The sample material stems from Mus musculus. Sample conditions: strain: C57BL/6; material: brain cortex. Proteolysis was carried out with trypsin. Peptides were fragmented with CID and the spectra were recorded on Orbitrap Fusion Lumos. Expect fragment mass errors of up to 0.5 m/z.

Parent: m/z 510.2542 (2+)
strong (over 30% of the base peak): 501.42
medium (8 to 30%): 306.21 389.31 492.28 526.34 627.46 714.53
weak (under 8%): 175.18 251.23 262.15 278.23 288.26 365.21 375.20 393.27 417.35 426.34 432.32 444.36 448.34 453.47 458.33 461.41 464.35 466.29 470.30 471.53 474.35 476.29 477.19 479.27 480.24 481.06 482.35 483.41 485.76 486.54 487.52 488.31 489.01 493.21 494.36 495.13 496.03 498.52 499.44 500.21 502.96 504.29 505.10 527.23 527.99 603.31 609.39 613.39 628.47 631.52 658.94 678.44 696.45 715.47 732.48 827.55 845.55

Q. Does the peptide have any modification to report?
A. Affirmative: cyclisation to pyroglutamate on the N-terminus.

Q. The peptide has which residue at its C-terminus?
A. That is arginine (R).

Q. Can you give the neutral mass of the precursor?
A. Using (m/z − 1.00728) × 2, the mass is 1018.494 Da.

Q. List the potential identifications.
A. [Gln->pyro-Glu]-QGHSTHTLR
Certainty: very high

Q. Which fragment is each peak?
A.
175.18 y1
389.31 y3
526.34 y4
627.46 y5
714.53 y6
426.34 y7(2+)
306.21 b3
393.27 b4
845.55 b8
476.29 b5-18
613.39 b6-18
827.55 b8-18
278.23 a3
365.21 a4
466.29 a5
501.42 prec-18(2+)
527.23 y4 isotope
628.47 y5 isotope

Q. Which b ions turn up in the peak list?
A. b3, b4 and b8.

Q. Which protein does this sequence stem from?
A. F-box/LRR-repeat protein 16 (Fbxl16, A2RT62), residues 292 to 300.

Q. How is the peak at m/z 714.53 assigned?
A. At m/z 714.53 the ion is y6, which denotes the last 6 residues (STHTLR), charge 1+.